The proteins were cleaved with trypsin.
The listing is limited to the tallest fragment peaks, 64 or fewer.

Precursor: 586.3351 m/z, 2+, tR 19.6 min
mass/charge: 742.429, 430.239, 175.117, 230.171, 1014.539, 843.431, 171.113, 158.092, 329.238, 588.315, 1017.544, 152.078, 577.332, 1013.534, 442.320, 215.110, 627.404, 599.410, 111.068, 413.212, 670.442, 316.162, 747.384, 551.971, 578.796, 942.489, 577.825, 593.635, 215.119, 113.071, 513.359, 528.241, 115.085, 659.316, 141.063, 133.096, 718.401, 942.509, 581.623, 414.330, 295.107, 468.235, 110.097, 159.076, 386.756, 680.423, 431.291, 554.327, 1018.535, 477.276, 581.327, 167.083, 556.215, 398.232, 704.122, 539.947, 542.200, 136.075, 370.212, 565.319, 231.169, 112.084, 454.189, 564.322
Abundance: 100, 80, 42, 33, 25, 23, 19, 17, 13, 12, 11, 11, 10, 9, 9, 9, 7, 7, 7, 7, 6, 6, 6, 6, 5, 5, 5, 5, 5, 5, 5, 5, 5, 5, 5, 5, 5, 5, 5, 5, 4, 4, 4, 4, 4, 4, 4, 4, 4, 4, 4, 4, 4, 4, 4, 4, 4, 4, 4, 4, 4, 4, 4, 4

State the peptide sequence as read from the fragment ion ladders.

For the precursor at m/z 586.3351 in charge state 2+, the neutral mass is 1170.656 Da.

y ladder, read from the C-terminal end, beginning with water plus a proton (19.018):
y1 175.117: +156.099 = R
y 430.239: +255.122 = a stretch of undetermined residues
y 659.316: +229.077 = possibly D + N
y 843.431: +184.115 = possibly A + L/I
Subtracting the last y ion from MH+: 328.23 = V with the terminal +229.16

We read the b series from the N-terminus, starting from a proton (1.007):
b1 329.238: +328.231 = V with the terminal +229.16
b2 442.320: +113.082 = L/I
b3 513.359: +71.039 = A
b4 627.404: +114.045 = N
b5 742.429: +115.025 = D

So far the sequence reads (tmt)-VLAND[255.122 Da]R, with masses in place of the unread parts. L = Leu or Ile.

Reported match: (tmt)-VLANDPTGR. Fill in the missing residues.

PTG weighs 255.122, for the gap of 255.122.
Total: 1170.656 Da calculated, 1170.656 Da from the precursor.

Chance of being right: 95%
Labelled peaks: {"y(1)-NH3": 158.092, "internal TG": 159.076, "y(1)": 175.117, "y(2)-NH3": 215.110, "whole tag": 230.171, "y(3)-NH3": 316.162, "b(1)": 329.238, "y(4)-NH3": 413.212, "a(2)": 414.330, "y(4)": 430.239, "b(2)": 442.320, "b(3)": 513.359, "y(5)-NH3": 528.241, "precursor-H2O^2+": 577.332, "precursor-NH3^2+": 577.825, "a(4)": 599.410, "b(4)": 627.404, "y(6)": 659.316, "b(5)": 742.429, "y(8)": 843.431}